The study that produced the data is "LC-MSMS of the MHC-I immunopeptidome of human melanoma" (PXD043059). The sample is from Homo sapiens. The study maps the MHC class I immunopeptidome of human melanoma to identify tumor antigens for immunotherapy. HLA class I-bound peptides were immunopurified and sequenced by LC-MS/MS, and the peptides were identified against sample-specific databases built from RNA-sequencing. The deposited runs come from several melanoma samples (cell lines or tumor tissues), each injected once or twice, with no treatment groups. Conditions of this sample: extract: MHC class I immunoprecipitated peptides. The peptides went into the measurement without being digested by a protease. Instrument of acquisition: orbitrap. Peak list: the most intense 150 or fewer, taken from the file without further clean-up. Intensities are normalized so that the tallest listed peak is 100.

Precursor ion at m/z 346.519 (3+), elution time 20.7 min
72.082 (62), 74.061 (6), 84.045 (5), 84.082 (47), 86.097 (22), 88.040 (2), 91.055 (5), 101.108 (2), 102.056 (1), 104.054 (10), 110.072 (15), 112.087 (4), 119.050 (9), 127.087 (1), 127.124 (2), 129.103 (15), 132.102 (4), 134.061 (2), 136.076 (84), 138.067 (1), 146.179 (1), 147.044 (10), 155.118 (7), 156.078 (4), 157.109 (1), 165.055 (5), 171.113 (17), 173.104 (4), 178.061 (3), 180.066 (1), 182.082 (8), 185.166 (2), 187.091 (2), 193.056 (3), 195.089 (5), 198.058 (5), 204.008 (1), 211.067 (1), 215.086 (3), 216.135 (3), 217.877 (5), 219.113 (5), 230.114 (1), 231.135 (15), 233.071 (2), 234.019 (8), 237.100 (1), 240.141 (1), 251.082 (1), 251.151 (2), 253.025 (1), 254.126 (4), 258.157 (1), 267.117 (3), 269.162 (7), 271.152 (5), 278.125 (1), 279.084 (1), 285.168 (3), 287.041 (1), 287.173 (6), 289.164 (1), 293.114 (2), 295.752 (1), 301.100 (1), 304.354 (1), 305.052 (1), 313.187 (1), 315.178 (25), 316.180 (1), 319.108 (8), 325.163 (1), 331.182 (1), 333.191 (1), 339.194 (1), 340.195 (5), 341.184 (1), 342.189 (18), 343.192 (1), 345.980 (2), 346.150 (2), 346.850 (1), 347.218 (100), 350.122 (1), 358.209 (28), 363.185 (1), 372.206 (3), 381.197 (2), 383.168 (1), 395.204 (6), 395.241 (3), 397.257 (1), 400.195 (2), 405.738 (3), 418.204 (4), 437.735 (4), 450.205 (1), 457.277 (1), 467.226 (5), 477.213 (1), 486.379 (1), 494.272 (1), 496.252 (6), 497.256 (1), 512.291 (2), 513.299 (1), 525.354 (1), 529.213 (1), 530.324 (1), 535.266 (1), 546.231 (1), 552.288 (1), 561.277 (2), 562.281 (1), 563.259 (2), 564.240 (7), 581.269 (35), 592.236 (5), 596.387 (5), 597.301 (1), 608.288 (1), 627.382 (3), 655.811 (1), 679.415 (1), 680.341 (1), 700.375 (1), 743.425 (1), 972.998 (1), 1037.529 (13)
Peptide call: KSAAVNREY
Match probability: 99%
Chemical formula: C44H72N14O15
Monoisotopic mass: 1036.5302 Da
Intensity explained: 40%
Protein: Actin-histidine N-methyltransferase (SETD3, Q86TU7)
Location: 480-488
Observed mass: 1036.535 Da
Order not fixed by the main ion series: K1-S2, R7-E8
Peak annotations:
72.082  immonium V
84.045  immonium E-H2O
84.082  immonium K-NH3
101.108  a1+
102.056  immonium E
112.087  immonium R-NH3
136.076  immonium Y
182.082  y1+
216.135  b2+
230.114  internal-SAA
269.162  b3-H2O+
287.173  b3+
293.114  y2-H2O+
340.195  b4-H2O+
341.184  b4-NH3+
358.209  b4+
400.195  internal-NRE
450.205  y3-NH3+
457.277  b5+
467.226  y3+
563.259  y4-H2O+
564.240  y4-NH3+
581.269  y4+
680.341  y5+